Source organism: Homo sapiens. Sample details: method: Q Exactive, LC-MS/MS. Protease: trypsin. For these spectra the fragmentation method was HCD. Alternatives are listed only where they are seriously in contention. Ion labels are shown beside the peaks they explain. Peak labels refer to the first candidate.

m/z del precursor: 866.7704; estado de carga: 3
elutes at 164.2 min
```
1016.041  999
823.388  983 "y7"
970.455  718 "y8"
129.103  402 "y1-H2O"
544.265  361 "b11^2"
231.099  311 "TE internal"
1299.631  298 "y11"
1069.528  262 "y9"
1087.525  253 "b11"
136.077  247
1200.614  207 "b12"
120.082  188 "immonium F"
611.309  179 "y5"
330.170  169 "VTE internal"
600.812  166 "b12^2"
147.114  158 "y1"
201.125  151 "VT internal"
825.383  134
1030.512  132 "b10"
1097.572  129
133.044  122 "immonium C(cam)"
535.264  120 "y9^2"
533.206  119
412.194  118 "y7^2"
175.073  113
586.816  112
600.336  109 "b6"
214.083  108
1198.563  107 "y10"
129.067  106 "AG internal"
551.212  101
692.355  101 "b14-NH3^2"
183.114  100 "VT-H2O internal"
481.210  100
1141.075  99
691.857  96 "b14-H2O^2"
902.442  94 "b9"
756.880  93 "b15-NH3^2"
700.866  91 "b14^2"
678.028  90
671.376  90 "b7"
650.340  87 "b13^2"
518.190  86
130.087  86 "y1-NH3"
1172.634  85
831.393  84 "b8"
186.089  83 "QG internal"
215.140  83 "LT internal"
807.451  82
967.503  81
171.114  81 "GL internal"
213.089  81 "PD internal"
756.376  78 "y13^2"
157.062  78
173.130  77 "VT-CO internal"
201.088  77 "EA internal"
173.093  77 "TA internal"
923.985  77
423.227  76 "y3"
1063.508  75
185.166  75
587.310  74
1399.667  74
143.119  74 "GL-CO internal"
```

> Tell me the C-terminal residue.
That is lysine (K).

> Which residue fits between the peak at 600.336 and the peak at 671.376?
Spacing 71.040 -> alanine (A), residue mass 71.037.

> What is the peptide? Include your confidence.
#1 KLTAGEAC(+57.02)AQGLVTEVFPDSTFQ(+0.98)K (confidence 99%)

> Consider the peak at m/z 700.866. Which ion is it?
The signal at m/z 700.866 corresponds to b14^2, namely the first 14 residues (KLTAGEACAQGLVT), charge 2+.